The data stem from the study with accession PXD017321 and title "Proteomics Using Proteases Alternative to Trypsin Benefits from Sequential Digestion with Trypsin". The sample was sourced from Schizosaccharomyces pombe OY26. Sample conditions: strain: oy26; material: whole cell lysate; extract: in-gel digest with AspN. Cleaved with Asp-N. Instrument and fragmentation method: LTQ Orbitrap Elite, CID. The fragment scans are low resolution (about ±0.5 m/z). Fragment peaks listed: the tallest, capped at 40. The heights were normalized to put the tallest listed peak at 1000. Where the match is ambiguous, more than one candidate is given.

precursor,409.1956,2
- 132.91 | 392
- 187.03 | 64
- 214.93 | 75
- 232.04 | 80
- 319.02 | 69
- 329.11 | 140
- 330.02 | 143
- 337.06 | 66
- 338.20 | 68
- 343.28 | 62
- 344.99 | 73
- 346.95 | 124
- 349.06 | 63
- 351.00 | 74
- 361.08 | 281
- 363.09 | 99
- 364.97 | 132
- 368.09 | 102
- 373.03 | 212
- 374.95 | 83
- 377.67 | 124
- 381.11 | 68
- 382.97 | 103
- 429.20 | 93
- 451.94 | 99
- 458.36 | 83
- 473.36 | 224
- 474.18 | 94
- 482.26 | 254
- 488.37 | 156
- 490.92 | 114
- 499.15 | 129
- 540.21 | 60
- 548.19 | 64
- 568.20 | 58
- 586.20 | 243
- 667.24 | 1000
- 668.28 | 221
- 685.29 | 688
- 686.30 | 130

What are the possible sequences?
DFHVSVN (98%)

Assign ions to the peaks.
ion	m/z
y1	132.91
y2	232.04
y3	319.02
b4	499.15
b5	586.20
b6	685.29
y2-NH3	214.93
b5-H2O	568.20
b6-H2O	667.24
b6-H2O iso1	668.28
b6 iso1	686.30

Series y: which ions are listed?
y1, y2 and y3.